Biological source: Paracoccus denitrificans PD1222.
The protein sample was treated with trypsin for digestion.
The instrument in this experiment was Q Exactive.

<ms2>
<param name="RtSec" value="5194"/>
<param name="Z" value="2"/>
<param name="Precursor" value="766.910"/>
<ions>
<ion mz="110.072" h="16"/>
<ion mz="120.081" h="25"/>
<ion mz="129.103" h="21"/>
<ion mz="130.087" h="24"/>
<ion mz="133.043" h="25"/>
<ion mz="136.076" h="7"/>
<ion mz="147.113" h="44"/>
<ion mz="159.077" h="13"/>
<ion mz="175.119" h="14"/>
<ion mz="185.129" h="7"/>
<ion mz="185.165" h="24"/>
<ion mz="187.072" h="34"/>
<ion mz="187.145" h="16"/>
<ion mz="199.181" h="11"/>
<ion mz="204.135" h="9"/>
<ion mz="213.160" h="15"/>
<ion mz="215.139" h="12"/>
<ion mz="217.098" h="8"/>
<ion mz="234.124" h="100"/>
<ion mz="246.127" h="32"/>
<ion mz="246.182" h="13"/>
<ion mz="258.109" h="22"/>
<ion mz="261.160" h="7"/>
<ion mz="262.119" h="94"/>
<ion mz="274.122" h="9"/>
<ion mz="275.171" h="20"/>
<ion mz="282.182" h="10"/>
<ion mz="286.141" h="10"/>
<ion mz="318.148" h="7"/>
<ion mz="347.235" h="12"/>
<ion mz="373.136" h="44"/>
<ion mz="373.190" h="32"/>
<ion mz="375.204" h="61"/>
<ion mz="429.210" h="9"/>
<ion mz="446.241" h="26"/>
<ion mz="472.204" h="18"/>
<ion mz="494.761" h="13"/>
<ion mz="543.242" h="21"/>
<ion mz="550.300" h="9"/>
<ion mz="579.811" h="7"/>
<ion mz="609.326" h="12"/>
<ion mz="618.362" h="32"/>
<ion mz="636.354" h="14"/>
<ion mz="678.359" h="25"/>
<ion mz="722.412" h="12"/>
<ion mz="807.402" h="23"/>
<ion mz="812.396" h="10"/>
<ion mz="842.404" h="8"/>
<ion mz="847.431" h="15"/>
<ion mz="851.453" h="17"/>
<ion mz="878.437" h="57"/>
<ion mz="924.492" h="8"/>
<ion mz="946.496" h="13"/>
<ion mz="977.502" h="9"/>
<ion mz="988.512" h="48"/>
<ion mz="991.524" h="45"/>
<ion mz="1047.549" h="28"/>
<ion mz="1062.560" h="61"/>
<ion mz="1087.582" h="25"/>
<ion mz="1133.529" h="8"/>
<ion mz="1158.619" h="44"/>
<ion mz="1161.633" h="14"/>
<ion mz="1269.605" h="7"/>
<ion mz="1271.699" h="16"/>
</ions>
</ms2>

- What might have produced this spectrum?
  1. NFIAVHELFDTVK [confident]

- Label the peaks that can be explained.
  * 110.072 = imm(H)
* 120.081 = imm(F)
* 129.103 = y1-H2O
* 130.087 = y1-NH3
* 147.113 = y1
* 185.129 = int IA
* 234.124 = a2
* 246.182 = y2
* 261.160 = int FI
* 262.119 = b2
* 375.204 = b3
* 429.210 = b4-NH3
* 446.241 = b4
* 494.761 = y8++
* 579.811 = y10++
* 609.326 = y5
* 636.354 = y11++
* 722.412 = y6
* 851.453 = y7
* 924.492 = b8
* 988.512 = y8
* 1087.582 = y9
* 1158.619 = y10
* 1271.699 = y11
Looks chimeric with: LVC[Carbamidomethyl]ITVNDPFVAGK (2+, m/z 766.91): y2 204.135, b2 213.160, y3 275.171, b3 373.190, y6 618.362, y8 847.431, y9 946.496, y10 1047.549